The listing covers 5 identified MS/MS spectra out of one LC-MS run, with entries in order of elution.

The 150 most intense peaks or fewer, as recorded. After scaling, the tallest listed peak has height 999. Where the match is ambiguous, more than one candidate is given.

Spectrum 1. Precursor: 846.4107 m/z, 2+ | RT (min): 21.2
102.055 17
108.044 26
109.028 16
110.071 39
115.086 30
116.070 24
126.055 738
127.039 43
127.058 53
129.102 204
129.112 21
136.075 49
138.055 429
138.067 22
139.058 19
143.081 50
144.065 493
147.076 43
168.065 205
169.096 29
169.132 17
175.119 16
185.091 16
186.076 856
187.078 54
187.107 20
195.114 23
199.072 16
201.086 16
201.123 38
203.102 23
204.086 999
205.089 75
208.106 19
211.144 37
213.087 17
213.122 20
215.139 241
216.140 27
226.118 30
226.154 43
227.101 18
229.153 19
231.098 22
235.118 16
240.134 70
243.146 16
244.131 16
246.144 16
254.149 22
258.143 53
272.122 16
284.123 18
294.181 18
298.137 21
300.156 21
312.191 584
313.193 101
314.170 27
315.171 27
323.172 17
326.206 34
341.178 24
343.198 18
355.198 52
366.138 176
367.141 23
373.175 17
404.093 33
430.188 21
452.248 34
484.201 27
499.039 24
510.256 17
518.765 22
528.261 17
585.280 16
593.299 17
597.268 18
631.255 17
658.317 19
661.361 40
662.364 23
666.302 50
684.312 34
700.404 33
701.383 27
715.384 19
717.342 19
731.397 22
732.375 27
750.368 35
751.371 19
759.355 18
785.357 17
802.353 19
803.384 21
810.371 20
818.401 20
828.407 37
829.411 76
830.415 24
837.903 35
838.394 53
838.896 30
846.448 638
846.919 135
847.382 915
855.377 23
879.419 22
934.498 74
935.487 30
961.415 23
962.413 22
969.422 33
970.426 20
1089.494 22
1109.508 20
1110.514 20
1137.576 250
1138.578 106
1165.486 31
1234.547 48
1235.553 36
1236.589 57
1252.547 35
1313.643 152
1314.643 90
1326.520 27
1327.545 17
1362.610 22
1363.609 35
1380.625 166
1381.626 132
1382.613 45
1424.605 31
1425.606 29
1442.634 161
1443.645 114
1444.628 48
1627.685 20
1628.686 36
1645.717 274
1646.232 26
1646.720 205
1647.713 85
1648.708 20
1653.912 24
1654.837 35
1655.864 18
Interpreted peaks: 215.139 -> y2 | 312.191 -> y3 | 731.397 -> y6 | 143.081 -> b2 | 272.122 -> b3 | 373.175 -> b4 | 631.255 -> b6 | 759.355 -> b7 | 961.415 -> b9 | 1089.494 -> b10 | 1252.547 -> b11 | 1380.625 -> b12 | 294.181 -> y3-H2O | 828.407 -> y7-H2O | 829.411 -> y7-NH3 | 484.201 -> b5-H2O | 1234.547 -> b11-H2O | 1362.610 -> b12-H2O | 1363.609 -> b12-NH3 | 115.086 -> a2 | 244.131 -> a3 | 837.903 -> parent-NH3(2+) | 102.055 -> imm. E | 136.075 -> imm. Y | 216.140 -> y2 M+1 | 313.193 -> y3 M+1 | 830.415 -> y7-NH3 M+1 | 962.413 -> b9 M+1 | 1235.553 -> b11-H2O M+1 | 1381.626 -> b12 M+1
Putative peptide: AAETEEKSDKYQPPV
Match confidence: 99%
Molecular formula: C73H114N18O28
Calculated mass: 1690.8050 Da
Precursor mass error: +1.1 ppm
Cleavages seen: 10 of 14

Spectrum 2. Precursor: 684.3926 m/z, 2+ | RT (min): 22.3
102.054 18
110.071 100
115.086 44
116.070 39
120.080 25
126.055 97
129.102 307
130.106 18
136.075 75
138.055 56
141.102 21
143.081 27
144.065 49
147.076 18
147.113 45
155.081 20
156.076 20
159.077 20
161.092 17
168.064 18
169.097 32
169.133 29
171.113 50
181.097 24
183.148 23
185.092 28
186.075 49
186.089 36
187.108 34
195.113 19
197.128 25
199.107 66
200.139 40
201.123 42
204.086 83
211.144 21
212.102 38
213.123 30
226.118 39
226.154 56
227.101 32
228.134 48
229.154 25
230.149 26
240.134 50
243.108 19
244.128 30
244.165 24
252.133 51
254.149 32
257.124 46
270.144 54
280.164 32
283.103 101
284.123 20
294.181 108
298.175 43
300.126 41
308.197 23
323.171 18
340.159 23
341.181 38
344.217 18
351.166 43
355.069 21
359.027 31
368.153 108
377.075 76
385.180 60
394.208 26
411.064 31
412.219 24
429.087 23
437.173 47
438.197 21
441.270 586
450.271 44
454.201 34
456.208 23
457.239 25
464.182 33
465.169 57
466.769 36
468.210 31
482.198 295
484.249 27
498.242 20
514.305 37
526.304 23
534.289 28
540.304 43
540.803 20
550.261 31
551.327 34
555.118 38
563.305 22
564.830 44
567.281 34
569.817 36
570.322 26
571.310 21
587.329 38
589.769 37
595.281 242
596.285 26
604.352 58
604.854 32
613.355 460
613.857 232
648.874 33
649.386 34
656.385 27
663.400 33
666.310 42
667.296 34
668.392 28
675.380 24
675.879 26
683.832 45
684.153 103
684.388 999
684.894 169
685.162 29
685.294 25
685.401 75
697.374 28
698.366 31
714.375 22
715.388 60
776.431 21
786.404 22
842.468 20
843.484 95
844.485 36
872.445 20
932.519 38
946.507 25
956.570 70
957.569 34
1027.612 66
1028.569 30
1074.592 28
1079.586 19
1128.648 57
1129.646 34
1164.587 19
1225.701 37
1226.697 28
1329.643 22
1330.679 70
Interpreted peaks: 147.113 -> y1 | 294.181 -> y2 | 450.271 -> y4 | 587.329 -> y5 | 715.388 -> y6 | 843.484 -> y7 | 956.570 -> y8 | 1027.612 -> y9 | 514.305 -> y9(2+) | 1128.648 -> y10 | 564.830 -> y10(2+) | 1225.701 -> y11 | 613.355 -> y11(2+) | 648.874 -> y12(2+) | 143.081 -> b2 | 240.134 -> b3 | 341.181 -> b4 | 412.219 -> b5 | 129.102 -> y1-H2O | 698.366 -> y6-NH3 | 604.352 -> y11-H2O(2+) | 323.171 -> b4-H2O | 394.208 -> b5-H2O | 115.086 -> a2 | 675.879 -> parent-NH3(2+) | 684.388 -> parent(2+) | 252.133 -> APT-H2O internal | 270.144 -> APT internal | 110.071 -> imm. H | 120.080 -> imm. F | 130.106 -> y1-H2O M+1 | 604.854 -> y11-H2O(2+) M+1 | 613.857 -> y11(2+) M+1 | 684.894 -> parent(2+) M+1 | 685.401 -> parent(2+) M+2 | 844.485 -> y7 M+1 | 957.569 -> y8 M+1 | 1129.646 -> y10 M+1 | 1226.697 -> y11 M+1
Putative peptide: AAPTALKQHGVFK
Match confidence: 99%
Molecular formula: C63H102N18O16
Calculated mass: 1366.7721 Da
Precursor mass error: -1.1 ppm
Cleavages seen: 11 of 12

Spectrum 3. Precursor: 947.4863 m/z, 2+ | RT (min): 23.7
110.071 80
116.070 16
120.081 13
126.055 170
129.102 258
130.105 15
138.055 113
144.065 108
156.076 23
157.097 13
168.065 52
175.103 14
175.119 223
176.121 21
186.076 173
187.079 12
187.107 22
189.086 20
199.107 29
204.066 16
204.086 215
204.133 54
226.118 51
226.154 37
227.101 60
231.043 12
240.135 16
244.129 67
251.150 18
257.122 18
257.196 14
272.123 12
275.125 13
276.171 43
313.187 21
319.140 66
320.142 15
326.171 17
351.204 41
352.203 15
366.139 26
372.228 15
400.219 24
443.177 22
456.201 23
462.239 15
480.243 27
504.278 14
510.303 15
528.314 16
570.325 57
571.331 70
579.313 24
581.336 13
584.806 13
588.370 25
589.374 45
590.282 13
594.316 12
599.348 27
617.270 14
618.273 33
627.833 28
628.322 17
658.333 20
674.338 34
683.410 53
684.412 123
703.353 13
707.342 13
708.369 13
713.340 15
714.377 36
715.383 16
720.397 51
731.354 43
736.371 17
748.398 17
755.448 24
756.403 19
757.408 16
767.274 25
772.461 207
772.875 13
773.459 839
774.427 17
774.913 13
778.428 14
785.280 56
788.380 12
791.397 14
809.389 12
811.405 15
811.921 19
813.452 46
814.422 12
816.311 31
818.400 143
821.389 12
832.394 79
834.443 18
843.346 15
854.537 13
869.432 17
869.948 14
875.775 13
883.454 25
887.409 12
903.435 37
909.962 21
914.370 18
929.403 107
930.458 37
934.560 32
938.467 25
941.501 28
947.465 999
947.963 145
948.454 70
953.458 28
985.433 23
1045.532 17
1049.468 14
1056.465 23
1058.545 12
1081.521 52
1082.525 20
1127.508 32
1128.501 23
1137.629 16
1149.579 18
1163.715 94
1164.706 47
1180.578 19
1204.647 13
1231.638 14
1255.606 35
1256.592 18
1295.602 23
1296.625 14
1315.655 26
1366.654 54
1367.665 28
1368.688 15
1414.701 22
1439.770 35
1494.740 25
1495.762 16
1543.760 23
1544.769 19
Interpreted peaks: 204.133 -> y2 | 351.204 -> y3 | 480.243 -> y4 | 579.313 -> y5 | 809.389 -> y7 | 953.458 -> y9 | 1081.521 -> y11 | 1180.578 -> y12 | 1295.602 -> y13 | 1366.654 -> y14 | 1494.740 -> y15 | 811.921 -> y16(2+) | 869.432 -> y17(2+) | 157.097 -> b2 | 272.123 -> b3 | 400.219 -> b4 | 528.314 -> b5 | 599.348 -> b6 | 714.377 -> b7 | 813.452 -> b8 | 941.501 -> b10 | 1315.655 -> b14 | 658.333 -> b14(2+) | 1414.701 -> b15 | 1543.760 -> b16 | 909.962 -> b18(2+) | 187.107 -> y2-NH3 | 462.239 -> y4-H2O | 791.397 -> y7-H2O | 510.303 -> b5-H2O | 581.336 -> b6-H2O | 584.806 -> b13-H2O(2+) | 129.102 -> a2 | 244.129 -> a3 | 938.467 -> parent-H2O(2+) | 120.081 -> imm. F | 130.105 -> a2 M+1 | 715.383 -> b7 M+1 | 1082.525 -> y11 M+1 | 1367.665 -> y14 M+1 | 1544.769 -> b16 M+1
Putative peptide: GVDKKADVGAGSTEVEFKG
Match confidence: 99%
Molecular formula: C81H132N22O30
Calculated mass: 1892.9480 Da
Precursor mass error: +5.3 ppm
Cleavages seen: 14 of 18

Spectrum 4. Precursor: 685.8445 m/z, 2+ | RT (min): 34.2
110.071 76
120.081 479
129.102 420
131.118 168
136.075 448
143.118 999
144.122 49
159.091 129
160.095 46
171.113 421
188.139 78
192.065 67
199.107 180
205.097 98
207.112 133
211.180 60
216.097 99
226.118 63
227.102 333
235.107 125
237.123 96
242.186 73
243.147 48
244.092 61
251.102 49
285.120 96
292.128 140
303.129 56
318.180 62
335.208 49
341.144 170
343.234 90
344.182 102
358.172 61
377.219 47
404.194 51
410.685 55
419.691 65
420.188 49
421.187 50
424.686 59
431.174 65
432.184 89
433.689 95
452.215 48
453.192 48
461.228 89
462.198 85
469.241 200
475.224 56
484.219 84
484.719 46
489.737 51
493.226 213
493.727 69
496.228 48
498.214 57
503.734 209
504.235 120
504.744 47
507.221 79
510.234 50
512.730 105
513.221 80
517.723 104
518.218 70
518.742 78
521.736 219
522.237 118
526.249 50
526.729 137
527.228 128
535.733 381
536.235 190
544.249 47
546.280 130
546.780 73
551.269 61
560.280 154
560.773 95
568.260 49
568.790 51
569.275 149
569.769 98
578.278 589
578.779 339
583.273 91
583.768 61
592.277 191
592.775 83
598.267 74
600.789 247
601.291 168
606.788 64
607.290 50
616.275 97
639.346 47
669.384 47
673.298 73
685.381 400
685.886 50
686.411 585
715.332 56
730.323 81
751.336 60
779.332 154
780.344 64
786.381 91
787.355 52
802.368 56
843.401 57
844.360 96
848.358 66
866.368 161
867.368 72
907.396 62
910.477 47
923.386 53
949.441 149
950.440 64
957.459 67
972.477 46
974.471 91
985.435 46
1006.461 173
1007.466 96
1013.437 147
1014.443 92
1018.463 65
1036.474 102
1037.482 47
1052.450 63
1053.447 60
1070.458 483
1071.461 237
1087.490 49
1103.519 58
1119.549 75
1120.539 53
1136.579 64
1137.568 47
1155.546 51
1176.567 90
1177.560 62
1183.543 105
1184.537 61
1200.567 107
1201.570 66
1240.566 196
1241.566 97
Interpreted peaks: 131.118 -> y1 | 188.139 -> y2 | 335.208 -> y3 | 974.471 -> y8 | 1103.519 -> y9 | 1200.567 -> y10 | 600.789 -> y10(2+) | 171.113 -> b2 | 639.346 -> b6 | 786.381 -> b7 | 949.441 -> b8 | 475.224 -> b8(2+) | 1036.474 -> b9 | 518.742 -> b9(2+) | 1183.543 -> b10 | 592.277 -> b10(2+) | 1240.566 -> b11 | 843.401 -> y7-NH3 | 910.477 -> y8-CH4SO | 1136.579 -> y10-CH4SO | 568.790 -> y10-CH4SO(2+) | 972.477 -> b9-CH4SO | 1018.463 -> b9-H2O | 1119.549 -> b10-CH4SO | 583.273 -> b10-H2O(2+) | 583.768 -> b10-NH3(2+) | 1176.567 -> b11-CH4SO | 143.118 -> a2 | 1155.546 -> a10 | 292.128 -> SFG internal | 341.144 -> PEN internal | 469.241 -> PENK internal | 616.275 -> PENKM[Oxidation] internal | 120.081 -> imm. F | 136.075 -> imm. Y | 144.122 -> a2 M+1 | 592.775 -> b10(2+) M+1 | 601.291 -> y10(2+) M+1 | 950.440 -> b8 M+1 | 1037.482 -> b9 M+1 | 1177.560 -> b11-CH4SO M+1 | 1184.537 -> b10 M+1 | 1201.570 -> y10 M+1 | 1241.566 -> b11 M+1
Putative peptide: GLPENKM[Oxidation]YSFGL-[Amidated]
Match confidence: 99%
Molecular formula: C62H95N15O18S
Calculated mass: 1369.6700 Da
Precursor mass error: +3.2 ppm
Cleavages seen: 9 of 11

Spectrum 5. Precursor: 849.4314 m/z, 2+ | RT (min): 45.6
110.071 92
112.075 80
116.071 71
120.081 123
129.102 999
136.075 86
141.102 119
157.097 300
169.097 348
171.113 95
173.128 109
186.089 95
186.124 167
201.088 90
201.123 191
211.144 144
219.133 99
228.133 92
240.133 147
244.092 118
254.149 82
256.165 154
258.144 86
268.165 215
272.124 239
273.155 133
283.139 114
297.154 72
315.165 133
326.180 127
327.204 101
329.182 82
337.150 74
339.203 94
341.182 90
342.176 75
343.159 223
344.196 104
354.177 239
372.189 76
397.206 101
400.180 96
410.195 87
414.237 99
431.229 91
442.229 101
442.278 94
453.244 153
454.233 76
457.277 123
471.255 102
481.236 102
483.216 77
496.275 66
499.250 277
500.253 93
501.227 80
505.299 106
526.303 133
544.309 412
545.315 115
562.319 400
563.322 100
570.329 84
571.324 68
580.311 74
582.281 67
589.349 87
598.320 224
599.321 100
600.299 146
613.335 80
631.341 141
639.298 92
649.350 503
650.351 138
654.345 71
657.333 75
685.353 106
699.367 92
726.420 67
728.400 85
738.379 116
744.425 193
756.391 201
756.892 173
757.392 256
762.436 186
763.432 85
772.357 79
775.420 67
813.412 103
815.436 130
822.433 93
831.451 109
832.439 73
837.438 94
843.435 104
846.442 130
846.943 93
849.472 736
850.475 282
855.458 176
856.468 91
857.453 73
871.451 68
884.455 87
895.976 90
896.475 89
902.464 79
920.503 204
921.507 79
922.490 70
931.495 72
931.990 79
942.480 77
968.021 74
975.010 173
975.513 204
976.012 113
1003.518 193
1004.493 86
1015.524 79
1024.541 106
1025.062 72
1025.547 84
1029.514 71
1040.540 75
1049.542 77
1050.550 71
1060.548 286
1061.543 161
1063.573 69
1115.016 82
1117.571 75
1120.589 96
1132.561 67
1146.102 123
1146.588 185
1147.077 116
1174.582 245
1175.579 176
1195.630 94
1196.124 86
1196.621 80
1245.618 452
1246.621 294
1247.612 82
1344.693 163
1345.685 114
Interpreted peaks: 442.278 -> y4 | 589.349 -> y5 | 775.420 -> y6 | 1003.518 -> y8 | 1060.548 -> y9 | 1174.582 -> y10 | 1245.618 -> y11 | 1344.693 -> y12 | 186.089 -> b2 | 283.139 -> b3 | 354.177 -> b4 | 453.244 -> b5 | 337.150 -> b4-NH3 | 326.180 -> a4 | 120.081 -> imm. F | 1061.543 -> y9 M+1 | 1175.579 -> y10 M+1 | 1246.621 -> y11 M+1 | 1345.685 -> y12 M+1
Putative peptide: ANPAVANGPMWFGPRL
Match confidence: 90%
Molecular formula: C78H116N22O19S
Calculated mass: 1696.8508 Da
Precursor mass error: -1.5 ppm
Cleavages seen: 10 of 15

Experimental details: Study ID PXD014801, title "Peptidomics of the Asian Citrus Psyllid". organism=Diaphorina citri. Peptides extracted with phenol, chloroform/methanol or TCA/acetone methods, separated by centrifugal ultrafiltration, desalted, and analysed by high-resolution LC-MS/MS on an Orbitrap Fusion Lumos. Proteolytic digestion was not part of the sample preparation. Spectra from Orbitrap Fusion Lumos.